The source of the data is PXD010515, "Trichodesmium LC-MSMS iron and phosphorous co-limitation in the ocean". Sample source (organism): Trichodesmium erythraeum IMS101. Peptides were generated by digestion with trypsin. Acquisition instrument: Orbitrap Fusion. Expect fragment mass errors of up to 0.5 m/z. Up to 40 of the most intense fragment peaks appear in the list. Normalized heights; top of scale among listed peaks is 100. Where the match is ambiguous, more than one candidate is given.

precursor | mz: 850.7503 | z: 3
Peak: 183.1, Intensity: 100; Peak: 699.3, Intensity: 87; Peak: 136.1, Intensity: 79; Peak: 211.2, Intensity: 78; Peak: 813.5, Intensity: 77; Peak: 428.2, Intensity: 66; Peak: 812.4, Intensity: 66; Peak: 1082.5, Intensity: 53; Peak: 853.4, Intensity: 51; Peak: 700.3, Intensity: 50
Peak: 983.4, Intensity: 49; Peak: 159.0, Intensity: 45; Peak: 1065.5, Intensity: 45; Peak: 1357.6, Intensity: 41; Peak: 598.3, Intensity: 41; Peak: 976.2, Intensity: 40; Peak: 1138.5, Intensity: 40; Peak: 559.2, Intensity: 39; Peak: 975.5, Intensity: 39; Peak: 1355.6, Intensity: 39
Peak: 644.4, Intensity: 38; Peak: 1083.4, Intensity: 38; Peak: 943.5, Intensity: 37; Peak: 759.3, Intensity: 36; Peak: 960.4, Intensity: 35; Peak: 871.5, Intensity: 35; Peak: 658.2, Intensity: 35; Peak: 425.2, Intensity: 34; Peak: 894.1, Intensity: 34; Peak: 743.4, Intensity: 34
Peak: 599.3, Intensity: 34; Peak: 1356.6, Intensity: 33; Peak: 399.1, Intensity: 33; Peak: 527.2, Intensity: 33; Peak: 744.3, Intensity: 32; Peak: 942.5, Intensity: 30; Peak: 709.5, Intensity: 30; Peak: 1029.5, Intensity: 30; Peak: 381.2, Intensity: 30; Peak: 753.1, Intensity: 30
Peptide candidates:
1. PIITPSQDMVLGC[Carbamidomethyl]YYLTAENHK, 99%
Modifications: carbamidomethylation on C13; Formula: C113H176N28O35S2; Precursor error: -0.1 ppm; Intensity explained: 52%; Protein: DNA-directed RNA polymerase subunit gamma (rpoC1, Q110H2); Position in protein: 504-525; Organism: Trichodesmium erythraeum; Observed mass: 2549.229 Da
Fragment matches:
Peak: 183.1, Intensity: 100 a2; Peak: 699.3, Intensity: 87 y6; Peak: 136.1, Intensity: 79 imm(Y); Peak: 211.2, Intensity: 78 b2; Peak: 813.5, Intensity: 77 none; Peak: 428.2, Intensity: 66 none; Peak: 812.4, Intensity: 66 y7; Peak: 1082.5, Intensity: 53 b10; Peak: 853.4, Intensity: 51 none; Peak: 700.3, Intensity: 50 y6 iso1
Peak: 983.4, Intensity: 49 b9; Peak: 159.0, Intensity: 45 none; Peak: 1065.5, Intensity: 45 b10-NH3; Peak: 1357.6, Intensity: 41 none; Peak: 598.3, Intensity: 41 y5; Peak: 976.2, Intensity: 40 none; Peak: 1138.5, Intensity: 40 y9; Peak: 559.2, Intensity: 39 none; Peak: 975.5, Intensity: 39 y8; Peak: 1355.6, Intensity: 39 y11
Peak: 644.4, Intensity: 38 none; Peak: 1083.4, Intensity: 38 b10 iso1; Peak: 943.5, Intensity: 37 none; Peak: 759.3, Intensity: 36 none; Peak: 960.4, Intensity: 35 none; Peak: 871.5, Intensity: 35 none; Peak: 658.2, Intensity: 35 none; Peak: 425.2, Intensity: 34 b4; Peak: 894.1, Intensity: 34 none; Peak: 743.4, Intensity: 34 none
Peak: 599.3, Intensity: 34 none; Peak: 1356.6, Intensity: 33 y11 iso1; Peak: 399.1, Intensity: 33 none; Peak: 527.2, Intensity: 33 y4; Peak: 744.3, Intensity: 32 none; Peak: 942.5, Intensity: 30 none; Peak: 709.5, Intensity: 30 none; Peak: 1029.5, Intensity: 30 none; Peak: 381.2, Intensity: 30 y3-NH3; Peak: 753.1, Intensity: 30 none